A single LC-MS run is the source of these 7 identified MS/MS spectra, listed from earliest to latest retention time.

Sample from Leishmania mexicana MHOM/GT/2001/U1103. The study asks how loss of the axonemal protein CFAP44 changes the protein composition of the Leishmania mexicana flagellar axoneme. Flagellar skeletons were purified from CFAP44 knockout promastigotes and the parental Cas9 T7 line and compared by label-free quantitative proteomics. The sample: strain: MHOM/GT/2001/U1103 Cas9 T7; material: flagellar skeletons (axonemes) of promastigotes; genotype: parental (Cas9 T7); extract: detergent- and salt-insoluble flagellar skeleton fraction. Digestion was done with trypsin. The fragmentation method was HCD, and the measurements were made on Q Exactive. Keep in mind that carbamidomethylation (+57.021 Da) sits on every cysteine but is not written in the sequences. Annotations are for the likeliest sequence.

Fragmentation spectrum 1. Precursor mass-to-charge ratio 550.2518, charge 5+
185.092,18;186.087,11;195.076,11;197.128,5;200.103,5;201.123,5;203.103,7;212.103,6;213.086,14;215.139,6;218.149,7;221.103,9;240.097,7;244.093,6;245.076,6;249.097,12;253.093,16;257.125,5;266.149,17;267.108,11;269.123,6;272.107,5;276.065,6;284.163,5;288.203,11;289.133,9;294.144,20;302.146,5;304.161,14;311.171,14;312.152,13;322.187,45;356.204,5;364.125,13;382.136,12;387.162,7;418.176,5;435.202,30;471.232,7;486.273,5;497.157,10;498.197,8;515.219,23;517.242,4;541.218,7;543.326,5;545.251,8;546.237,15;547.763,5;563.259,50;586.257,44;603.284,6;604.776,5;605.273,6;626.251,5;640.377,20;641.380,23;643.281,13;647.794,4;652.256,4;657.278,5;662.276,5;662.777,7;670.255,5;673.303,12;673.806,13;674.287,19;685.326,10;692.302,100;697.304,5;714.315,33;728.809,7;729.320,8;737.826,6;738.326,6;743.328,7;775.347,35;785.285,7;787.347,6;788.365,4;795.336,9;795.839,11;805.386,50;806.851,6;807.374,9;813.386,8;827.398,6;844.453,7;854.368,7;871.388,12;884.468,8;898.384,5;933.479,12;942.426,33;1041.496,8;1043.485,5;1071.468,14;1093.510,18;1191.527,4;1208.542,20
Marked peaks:
y5 692.302
y4 563.259
y6 805.386
y3 435.202
internal QRDD 515.219
y9 1208.542
y5-H2O 674.287
y8 1093.510
y4-NH3 546.237
y2 304.161
b2-H2O 213.086
internal DEH-H2O 364.125
y10++ M+1 673.806
b3-H2O 312.152
y7 933.479
y10++ 673.303
internal DEH 382.136
y12++ M+1 795.839
y12++ 795.336
y4-H2O 545.251
internal HDCK 541.218
internal RDD 387.162
a2 203.103
internal AQRD 471.232
y9++ M+1 605.273
y11++ M+1 738.326
y11++ 737.826
y3-NH3 418.176
internal AQR 356.204
y9++ 604.776
b9 1043.485
b8-NH3 898.384
internal DCKI 517.242
y6-NH3 788.365
Proposed peptides:
* ETVAQRDDQLDEHDCKIEQMER via the M+2 peak (prob. 98%)

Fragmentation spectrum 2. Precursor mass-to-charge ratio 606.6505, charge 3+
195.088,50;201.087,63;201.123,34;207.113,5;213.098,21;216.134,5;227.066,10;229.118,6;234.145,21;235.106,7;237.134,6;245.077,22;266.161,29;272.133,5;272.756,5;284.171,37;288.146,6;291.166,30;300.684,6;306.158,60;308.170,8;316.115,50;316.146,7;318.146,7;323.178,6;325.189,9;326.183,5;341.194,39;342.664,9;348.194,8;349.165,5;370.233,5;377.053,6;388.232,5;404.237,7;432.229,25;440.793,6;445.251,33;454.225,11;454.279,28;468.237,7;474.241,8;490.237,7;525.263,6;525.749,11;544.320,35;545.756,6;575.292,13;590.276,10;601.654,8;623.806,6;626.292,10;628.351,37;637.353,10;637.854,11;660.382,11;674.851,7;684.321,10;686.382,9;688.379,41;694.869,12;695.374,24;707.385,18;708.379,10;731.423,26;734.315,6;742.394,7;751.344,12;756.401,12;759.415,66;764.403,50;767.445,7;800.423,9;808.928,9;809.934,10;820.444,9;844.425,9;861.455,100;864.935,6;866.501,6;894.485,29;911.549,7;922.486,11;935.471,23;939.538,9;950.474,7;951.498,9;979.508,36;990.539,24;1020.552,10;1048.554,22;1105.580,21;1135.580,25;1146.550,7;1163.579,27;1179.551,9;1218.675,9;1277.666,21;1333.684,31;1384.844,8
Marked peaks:
b2 201.087
b3 316.115
y3 341.194
y11-H2O++ 628.351
y2 284.171
y2-H2O 266.161
y4 454.279
y12++ M+1 695.374
y12++ 694.869
y11++ M+1 637.854
b9++ 525.749
y11++ 637.353
b10++ 590.276
y14++ 808.928
b10 1179.551
y14-NH3++ 800.423
y7 767.445
y8 866.501
y15-NH3++ 864.935
Proposed peptides:
* AEDLDNHRVEAIIGHK via the M+1 peak (prob. 99%)

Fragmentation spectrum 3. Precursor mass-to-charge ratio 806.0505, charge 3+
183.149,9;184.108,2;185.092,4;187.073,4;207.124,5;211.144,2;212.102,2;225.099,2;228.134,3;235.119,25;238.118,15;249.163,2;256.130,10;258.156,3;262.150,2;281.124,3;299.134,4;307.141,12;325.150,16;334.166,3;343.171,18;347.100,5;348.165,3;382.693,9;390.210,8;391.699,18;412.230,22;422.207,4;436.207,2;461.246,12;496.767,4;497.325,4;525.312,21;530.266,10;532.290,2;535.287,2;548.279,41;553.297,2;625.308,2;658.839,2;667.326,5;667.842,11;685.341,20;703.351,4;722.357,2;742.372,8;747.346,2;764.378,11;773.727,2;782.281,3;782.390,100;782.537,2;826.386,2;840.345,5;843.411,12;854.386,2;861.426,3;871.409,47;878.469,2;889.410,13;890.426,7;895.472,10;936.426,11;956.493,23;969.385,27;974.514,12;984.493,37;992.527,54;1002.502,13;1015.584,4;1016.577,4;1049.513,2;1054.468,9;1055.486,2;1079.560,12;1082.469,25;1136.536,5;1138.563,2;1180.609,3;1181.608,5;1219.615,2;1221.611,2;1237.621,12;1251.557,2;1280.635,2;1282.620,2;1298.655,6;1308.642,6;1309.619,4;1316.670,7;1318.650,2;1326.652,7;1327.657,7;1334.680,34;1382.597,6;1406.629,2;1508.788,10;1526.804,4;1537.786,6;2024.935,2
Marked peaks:
y8 782.390
y10 992.527
b8-H3PO4 871.409
y6 548.279
b9-H3PO4 984.493
y14 1334.680
b8 969.385
internal PH 235.119
b9 1082.469
b4-H3PO4 412.230
b5-H3PO4 525.312
y7 685.341
y8++ 391.699
y7++ 343.171
internal PGT-H2O 238.118
y5 461.246
y11 1079.560
y10-H2O 974.514
y13 1237.621
y8-H2O 764.378
y14++ 667.842
internal PGT 256.130
y9 895.472
y6-H2O 530.266
y8-H2O++ 382.693
a9 1054.468
internal LP-CO 183.149
b7-H3PO4 742.372
y4 390.210
b13-H3PO4 M+1 1327.657
b13-H3PO4 1326.652
y14-H2O 1316.670
internal PH-CO 207.124
internal CGE 347.100
b7 840.345
y7-H2O 667.326
internal SP 185.092
internal GE 187.073
y10++ 496.767
b2 258.156
y12 1180.609
y7-H2O++ 334.166
y14-H2O++ 658.839
internal PGTSPL 553.297
internal LP 211.144
b11-H3PO4 1138.563
internal HS 225.099
internal PLPHS 532.290
y2 262.150
y13-H2O 1219.615
b8-H3PO4++ 436.207
Proposed peptides:
* RTAT(ph)ICGELPGTSPLPHSAGASR (prob. 90%)

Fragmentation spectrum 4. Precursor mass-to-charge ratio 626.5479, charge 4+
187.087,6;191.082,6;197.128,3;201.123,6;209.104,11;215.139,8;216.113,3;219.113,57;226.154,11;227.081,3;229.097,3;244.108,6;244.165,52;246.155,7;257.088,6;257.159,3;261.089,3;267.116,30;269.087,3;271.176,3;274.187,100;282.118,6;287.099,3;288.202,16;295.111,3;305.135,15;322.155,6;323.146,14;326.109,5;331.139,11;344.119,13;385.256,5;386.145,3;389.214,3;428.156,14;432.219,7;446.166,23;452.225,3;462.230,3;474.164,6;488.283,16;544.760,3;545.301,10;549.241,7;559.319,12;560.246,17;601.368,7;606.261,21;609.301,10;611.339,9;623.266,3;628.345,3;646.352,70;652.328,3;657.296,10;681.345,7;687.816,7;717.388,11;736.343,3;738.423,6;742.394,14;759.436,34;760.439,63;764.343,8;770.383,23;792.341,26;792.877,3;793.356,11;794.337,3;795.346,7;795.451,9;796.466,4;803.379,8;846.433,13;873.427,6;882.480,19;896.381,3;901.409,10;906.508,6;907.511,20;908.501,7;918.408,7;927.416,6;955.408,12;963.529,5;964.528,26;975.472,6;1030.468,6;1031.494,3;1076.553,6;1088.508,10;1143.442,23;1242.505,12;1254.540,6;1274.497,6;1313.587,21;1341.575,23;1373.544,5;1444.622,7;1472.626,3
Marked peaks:
y2 274.187
b7 792.341
b6 606.261
y8 882.480
y4 488.283
b3-H2O 305.135
b3 323.146
b8 955.408
b2 209.104
y7 795.451
a7 764.343
y5 601.368
b5 549.241
y13++ 681.345
y10 1076.553
internal GHS 282.118
a8 927.416
y6 738.423
y2-NH3 257.159
y3 389.214
Proposed peptides:
* HANPEGWYWGIDGHSGHIVDVR via the M+1 peak (prob. 99%)

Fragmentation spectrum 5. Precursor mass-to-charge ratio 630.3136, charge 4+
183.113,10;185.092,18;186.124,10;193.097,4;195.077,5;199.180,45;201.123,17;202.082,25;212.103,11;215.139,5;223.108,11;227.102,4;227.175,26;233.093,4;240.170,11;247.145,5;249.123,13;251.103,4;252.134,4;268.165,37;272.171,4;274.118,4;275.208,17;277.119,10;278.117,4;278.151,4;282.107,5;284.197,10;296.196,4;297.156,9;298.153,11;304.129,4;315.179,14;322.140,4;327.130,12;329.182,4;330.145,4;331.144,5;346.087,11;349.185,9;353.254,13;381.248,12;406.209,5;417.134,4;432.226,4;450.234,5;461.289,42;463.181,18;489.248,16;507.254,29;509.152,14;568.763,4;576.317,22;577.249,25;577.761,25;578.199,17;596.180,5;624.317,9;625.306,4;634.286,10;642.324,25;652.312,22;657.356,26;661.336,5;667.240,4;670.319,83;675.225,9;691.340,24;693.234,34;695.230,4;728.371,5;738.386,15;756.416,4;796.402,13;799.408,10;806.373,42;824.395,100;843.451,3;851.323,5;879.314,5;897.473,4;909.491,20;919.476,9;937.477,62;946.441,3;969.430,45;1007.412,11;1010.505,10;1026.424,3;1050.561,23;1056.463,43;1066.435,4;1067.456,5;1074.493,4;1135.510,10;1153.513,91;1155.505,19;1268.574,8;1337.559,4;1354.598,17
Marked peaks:
b8 824.395
y9 1153.513
b6 670.319
b9 937.477
internal LL-CO 199.180
y7 969.430
y8 1056.463
y6 806.373
y3 461.289
internal PGL 268.165
internal PSYDDD 693.234
b5 507.254
internal LL 227.175
a6 642.324
internal SN 202.082
y5 691.340
b10 1050.561
y4 576.317
b6-H2O 652.312
internal PS 185.092
internal PSYD 463.181
y2 275.208
internal LS 201.123
y11 1354.598
b5-H2O 489.248
internal WK 315.179
internal YDDD 509.152
a8 796.402
internal PGLL 381.248
internal NP 212.103
internal SY-CO 223.108
internal DDD 346.087
y10++ 634.286
internal GLL 284.197
y9-H2O 1135.510
b2 186.124
internal LS-H2O 183.113
b9-H2O 919.476
b4 450.234
internal SY 251.103
b4-H2O 432.226
internal GTY-H2O 304.129
y11-NH3 1337.559
internal GTY 322.140
internal SY-H2O 233.093
Proposed peptides:
* KGTYGYPGLLLSNPSYDDDWKK via the M+1 peak (prob. 98%)

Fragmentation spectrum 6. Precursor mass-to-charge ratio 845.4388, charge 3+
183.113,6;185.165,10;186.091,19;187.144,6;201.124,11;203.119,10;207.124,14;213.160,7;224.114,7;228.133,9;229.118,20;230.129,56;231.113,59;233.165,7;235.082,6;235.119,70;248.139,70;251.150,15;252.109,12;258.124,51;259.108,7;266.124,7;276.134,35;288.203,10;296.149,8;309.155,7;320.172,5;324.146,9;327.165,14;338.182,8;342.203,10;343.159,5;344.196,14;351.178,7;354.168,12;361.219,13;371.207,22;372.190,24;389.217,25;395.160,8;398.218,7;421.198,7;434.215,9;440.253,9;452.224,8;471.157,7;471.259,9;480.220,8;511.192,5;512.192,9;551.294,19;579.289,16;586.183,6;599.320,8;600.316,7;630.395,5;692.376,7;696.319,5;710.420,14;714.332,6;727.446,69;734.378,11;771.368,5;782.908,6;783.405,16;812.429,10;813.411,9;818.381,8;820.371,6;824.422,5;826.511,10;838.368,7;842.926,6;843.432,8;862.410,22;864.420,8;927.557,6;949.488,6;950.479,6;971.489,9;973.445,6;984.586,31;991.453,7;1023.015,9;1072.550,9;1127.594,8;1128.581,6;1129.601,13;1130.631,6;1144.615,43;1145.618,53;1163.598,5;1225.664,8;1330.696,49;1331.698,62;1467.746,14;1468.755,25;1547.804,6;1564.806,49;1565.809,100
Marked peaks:
y13 M+1 1565.809
a2 248.139
y6 727.446
y11 M+1 1331.698
y10 M+1 1145.618
b2-H2O 258.124
y11 1330.696
y13 1564.806
y10 1144.615
b2 276.134
y9 984.586
b3 389.217
y12 M+1 1468.755
b3-NH3 372.190
b3-H2O 371.207
y13++ M+1 783.405
internal PTQ 327.165
y12 1467.746
y6-NH3 710.420
a3 361.219
y12++ 734.378
y7 826.511
b7-H2O 812.429
y2 288.203
internal IVE 342.203
b4-NH3 471.259
b7-NH3 813.411
internal PTQL 440.253
b5-H2O 599.320
internal EVNH 480.220
y10-NH3 1127.594
y14-NH3++ M+1 843.432
b2-NH3 259.108
internal VNH 351.178
internal PTQ-H2O 309.155
internal PHW 421.198
b8-NH3 950.479
b8-H2O 949.488
y13++ 782.908
y19++ 1128.581
y8 927.557
y14-NH3++ 842.926
internal EVN 343.159
y5 630.395
Proposed peptides:
* QFIVEVNHPHWCGTVPTQLIR via the M+3 peak (prob. 98%)

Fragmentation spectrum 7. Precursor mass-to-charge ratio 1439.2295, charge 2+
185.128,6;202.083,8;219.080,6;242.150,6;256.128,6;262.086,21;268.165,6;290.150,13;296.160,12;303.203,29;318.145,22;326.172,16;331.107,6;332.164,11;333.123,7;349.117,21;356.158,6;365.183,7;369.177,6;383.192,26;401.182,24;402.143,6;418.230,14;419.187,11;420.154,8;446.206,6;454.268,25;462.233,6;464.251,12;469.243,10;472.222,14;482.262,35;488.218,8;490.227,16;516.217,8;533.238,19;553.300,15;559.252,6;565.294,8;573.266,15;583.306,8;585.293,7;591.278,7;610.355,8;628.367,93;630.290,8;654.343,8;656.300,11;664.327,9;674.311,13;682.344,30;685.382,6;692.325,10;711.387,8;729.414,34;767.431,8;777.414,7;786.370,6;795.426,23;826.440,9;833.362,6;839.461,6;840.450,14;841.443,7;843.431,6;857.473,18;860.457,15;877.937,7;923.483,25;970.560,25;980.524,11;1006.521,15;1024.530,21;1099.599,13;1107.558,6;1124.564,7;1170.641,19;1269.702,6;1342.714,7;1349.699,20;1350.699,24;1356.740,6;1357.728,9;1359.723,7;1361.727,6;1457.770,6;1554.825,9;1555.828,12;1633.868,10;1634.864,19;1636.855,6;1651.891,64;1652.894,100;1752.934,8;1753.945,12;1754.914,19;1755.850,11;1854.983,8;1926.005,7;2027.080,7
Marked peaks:
y16 M+1 1652.894
y6 628.367
y16 1651.891
internal PPTSV 482.262
y7 729.414
y3 303.203
internal PPTS 383.192
y9 970.560
internal PGY 318.145
internal M(ox)NS 349.117
y11 1170.641
b5 533.238
y16-NH3 1634.864
y8 857.473
internal PLD 326.172
internal PGYTA 490.227
internal PPTSVA 553.300
y4 418.230
y8-NH3 840.450
y10 1099.599
y17 M+1 1753.945
y15 M+1 1555.828
internal TPP 296.160
b3 332.164
b5-CH4SO 469.243
y16-H2O 1633.868
y15 1554.825
y16++ 826.440
y17 1752.934
internal AM(ox)NS 420.154
y6-H2O 610.355
b6 630.290
b5-NH3 516.217
internal PGYTAT 591.278
internal AM(ox)N 333.123
b3-CH4SO 268.165
y13 1356.740
y8-H2O 839.461
internal NSPG 356.158
b4 446.206
y12 1269.702
internal M(ox)NS-H2O 331.107
y14 1457.770
b2 185.128
Proposed peptides:
* LAM(ox)NSPGYTATTPPTSVAELQTPLDGVK via the M+2 peak (prob. 99%)